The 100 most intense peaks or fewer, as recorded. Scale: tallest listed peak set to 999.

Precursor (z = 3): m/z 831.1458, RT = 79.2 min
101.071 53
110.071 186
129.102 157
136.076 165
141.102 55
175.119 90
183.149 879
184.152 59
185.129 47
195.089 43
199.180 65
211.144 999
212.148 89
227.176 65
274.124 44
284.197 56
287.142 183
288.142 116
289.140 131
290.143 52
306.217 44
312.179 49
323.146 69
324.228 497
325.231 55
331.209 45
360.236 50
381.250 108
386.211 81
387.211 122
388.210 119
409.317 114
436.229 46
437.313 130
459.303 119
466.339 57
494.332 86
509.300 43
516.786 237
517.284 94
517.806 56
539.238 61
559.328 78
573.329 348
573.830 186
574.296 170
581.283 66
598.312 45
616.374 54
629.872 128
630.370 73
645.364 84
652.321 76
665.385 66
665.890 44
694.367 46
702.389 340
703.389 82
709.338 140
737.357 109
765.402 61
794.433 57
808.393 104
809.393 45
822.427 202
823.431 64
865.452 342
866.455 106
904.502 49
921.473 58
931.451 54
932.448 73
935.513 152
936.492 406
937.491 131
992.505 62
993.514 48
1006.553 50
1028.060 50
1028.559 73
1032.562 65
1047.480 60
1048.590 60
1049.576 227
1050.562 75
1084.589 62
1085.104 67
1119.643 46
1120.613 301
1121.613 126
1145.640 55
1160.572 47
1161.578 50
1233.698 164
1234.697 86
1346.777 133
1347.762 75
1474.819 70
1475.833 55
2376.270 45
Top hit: no reliable match

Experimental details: Material from Methanocaldococcus jannaschii was analysed. The sample: material: purified recombinant glutamine amidotransferase, in-gel tryptic peptides; genotype: D110N substitution. Protease: trypsin. Tandem mass spectra were obtained on Q Exactive HF.